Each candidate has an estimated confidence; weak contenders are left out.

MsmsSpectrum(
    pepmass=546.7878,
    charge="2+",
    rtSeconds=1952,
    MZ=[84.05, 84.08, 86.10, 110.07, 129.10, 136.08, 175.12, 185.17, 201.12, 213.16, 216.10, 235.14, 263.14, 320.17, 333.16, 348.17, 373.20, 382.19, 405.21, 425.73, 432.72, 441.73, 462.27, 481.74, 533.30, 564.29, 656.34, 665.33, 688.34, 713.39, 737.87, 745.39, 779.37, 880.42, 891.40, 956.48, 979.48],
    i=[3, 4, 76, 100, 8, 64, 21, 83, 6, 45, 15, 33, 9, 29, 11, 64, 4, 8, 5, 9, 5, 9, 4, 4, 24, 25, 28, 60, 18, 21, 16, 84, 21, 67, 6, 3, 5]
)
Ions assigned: 185.17 (a2); 86.10 (imm. L/I); 880.42 (y7); 136.08 (imm. Y); 665.33 (y5); 213.16 (b2); 779.37 (y6); 216.10 (int. TN); 333.16 (y5²⁺); 201.12 (int. VT); 405.21 (y3); 979.48 (y8); 84.05 (imm. E-H2O); 956.48 (b8-NH3)
Top candidate: IVTNPYERT
Conf.: firm
Runners-up: nothing close
PTMs: none
Chemical formula: C48H77N13O16
Calculated mass: 1091.5611 Da
Error: -0.1 ppm
Intensity explained: 46%
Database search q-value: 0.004
Protein: Polyadenylate-binding protein 2, putative (PF3D7_0923900, Q8I2R8)
Location: 194-202
Organism: Plasmodium falciparum
Residues the ladder does not order: P5-Y6, E7-T9

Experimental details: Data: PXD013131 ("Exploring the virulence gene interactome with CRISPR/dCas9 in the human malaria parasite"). Source species: Plasmodium falciparum 3D7. Experimental condition: strain: 3D7. Digestion protease: trypsin. Tandem mass spectra were obtained on Q Exactive HF-X by means of HCD fragmentation.